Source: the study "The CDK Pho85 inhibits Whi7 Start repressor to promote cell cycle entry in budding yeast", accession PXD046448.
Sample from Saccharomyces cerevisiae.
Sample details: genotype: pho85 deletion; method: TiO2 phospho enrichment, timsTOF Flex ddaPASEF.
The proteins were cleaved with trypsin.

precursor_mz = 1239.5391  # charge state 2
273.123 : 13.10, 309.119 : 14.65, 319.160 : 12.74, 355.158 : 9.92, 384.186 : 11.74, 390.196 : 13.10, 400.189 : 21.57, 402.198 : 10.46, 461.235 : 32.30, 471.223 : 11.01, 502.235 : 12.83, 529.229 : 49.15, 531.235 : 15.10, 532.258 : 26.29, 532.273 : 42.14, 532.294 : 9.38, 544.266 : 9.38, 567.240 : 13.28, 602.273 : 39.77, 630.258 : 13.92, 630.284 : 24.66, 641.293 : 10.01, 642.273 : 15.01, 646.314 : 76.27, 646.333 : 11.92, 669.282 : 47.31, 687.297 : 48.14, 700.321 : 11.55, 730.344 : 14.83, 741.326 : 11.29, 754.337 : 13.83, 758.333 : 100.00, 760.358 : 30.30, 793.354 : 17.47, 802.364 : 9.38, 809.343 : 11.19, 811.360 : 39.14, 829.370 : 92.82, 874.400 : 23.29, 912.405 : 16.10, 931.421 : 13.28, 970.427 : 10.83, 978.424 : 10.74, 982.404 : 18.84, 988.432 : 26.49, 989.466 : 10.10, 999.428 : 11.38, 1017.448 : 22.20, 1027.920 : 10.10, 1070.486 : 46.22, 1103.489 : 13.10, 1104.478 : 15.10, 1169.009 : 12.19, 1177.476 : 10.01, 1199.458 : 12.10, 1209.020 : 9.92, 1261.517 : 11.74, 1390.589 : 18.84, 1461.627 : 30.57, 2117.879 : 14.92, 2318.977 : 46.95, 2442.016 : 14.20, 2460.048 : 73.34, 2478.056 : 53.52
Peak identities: 319.16 y3 +GDK, 390.20 y4 +A, 461.24 y5 +A, 532.27 y6 +A, 646.31 y7 +N, 760.36 y8 +N, 874.40 y9 +N, 988.43 y10 +N, 1103.49 y11 +D, 1390.59 y14 +TEG, 1461.63 y15 +A, 400.19 b5, 529.23 b6 +E, 630.28 b7 +T, 687.30 b8 +G, 758.33 b9 +A, 829.37 b10 +A, 1017.45 b12 +TS, 970.43 y10-H2O, 2117.88 y23-H2O, 2318.98 y25-NH3, 669.28 b8-H2O, 811.36 b10-H2O, 912.41 b11-H2O, 999.43 b12-H2O, 1070.49 b13-H2O, 2478.06 prec
Proposed peptide: AAEAGETGAATSATEGDNNNNAAAGDK [99%]
Modified residues: none
Molecular formula: C95H152N32O46
Calculated monoisotopic mass: 2477.0538 Da
Mass error: +4.0 ppm
Intensity explained: 63%
Source protein: ATP-dependent RNA helicase SUB2 (SUB2, A6ZXP4)
Location: 26-52